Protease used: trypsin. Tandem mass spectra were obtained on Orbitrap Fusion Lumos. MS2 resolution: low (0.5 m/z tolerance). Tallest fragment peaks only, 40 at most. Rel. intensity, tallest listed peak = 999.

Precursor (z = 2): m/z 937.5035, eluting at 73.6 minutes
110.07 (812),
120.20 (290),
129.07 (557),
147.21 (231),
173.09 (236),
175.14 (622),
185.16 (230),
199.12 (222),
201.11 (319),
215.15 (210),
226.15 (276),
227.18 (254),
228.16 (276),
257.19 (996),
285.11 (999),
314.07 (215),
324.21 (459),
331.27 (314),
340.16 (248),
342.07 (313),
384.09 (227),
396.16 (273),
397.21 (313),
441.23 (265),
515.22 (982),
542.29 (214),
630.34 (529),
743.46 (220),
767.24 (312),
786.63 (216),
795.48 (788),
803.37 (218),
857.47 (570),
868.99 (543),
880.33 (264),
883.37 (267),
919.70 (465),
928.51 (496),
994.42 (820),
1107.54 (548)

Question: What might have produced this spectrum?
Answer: HFGPTQVLHNIDLNIR
Match confidence: 99%
Lower-ranked matches: none

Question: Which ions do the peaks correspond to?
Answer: {"120.20": "F immonium", "175.14": "y1", "257.19": "a2", "285.11": "b2", "314.07": "a3", "324.21": "b3-H2O", "342.07": "b3", "384.09": "y3-H2O", "515.22": "y4", "630.34": "y5", "743.46": "y6", "767.24": "b7", "786.63": "y14-H2O++", "795.48": "y14++", "857.47": "y7", "868.99": "y15++", "880.33": "b8", "928.51": "parent-H2O++", "994.42": "y8", "1107.54": "y9"}

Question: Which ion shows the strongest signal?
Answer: m/z 285.11, ion b2, the first 2 residues (HF), charge 1+.

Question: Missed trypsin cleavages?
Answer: None present.

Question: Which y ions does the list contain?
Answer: y1, y4, y5, y6, y7, y8, y9, y14 and y15.

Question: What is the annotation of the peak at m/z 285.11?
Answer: The peak at m/z 285.11 comes from b2, that is, the first 2 residues (HF), charge 1+.